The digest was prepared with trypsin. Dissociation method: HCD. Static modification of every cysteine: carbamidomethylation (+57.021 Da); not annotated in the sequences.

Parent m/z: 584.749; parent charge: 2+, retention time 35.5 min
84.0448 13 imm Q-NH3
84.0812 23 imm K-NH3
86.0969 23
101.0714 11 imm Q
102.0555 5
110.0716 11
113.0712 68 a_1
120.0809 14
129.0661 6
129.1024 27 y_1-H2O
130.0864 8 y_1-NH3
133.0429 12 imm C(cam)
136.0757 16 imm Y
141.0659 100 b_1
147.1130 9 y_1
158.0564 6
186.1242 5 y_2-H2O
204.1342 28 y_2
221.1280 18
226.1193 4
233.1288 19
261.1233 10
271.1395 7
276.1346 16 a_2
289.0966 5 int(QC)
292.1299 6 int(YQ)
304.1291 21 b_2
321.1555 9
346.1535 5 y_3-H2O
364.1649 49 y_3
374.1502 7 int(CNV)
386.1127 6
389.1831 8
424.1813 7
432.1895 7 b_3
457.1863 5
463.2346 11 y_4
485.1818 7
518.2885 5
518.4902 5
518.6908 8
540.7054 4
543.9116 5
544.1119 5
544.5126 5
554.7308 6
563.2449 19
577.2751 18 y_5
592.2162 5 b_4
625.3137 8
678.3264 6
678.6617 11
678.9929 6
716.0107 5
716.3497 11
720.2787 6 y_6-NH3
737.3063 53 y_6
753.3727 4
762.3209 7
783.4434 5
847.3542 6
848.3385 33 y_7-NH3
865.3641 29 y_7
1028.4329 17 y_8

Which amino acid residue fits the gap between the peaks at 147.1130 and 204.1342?
The difference is 57.0212, which corresponds to glycine (G), residue mass 57.0215.

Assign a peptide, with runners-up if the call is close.
[+43.0058]-PYQCNVCGK - secure, 99%

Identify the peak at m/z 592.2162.
mz=592.2162; ion=b_4; description=the first 4 residues (PYQC), charge 1+